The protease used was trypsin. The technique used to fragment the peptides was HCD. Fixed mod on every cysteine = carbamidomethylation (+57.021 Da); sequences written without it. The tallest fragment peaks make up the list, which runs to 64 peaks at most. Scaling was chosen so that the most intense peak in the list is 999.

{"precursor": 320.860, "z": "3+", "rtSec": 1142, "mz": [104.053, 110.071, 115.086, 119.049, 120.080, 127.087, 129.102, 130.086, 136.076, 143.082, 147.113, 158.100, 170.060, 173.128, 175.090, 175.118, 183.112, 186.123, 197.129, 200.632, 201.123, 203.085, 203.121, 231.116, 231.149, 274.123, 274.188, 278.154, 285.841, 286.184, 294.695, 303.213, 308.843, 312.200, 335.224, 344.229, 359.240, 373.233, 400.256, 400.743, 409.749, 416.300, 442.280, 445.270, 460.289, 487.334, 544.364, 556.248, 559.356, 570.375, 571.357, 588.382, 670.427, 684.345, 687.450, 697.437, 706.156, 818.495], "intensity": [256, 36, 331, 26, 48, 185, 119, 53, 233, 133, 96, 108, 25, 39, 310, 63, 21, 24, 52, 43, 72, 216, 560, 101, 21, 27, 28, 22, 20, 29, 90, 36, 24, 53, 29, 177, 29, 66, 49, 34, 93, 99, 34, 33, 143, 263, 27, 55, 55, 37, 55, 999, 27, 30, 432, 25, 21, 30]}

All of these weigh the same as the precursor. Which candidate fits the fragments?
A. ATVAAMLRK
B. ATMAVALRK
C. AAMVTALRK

Choice C (AAMVTALRK). A count of matched b and y ions gives 4 for A, 5 for B and 13 for C.

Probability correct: 0.99
Fragment ions:
mz,ion
588.382,y5
203.121,internal MV-CO
687.450,y6
115.086,a2
175.090,internal AM-CO
487.334,y4
104.053,Imm-M
203.085,internal AM
344.229,y6^2
143.082,b2
129.102,y1-H2O
231.116,internal MV
416.300,y3
147.113,y1
409.749,y7^2
294.695,y5^2
201.123,internal VT
571.357,y5-NH3
130.086,y1-NH3
173.128,internal VT-CO
570.375,y5-H2O
303.213,y2
400.743,y7-H2O^2
442.280,internal TALR
445.270,y8^2
818.495,y7
335.224,y6-H2O^2
286.184,y2-NH3
274.123,b3
670.427,y6-NH3
183.112,internal VT-H2O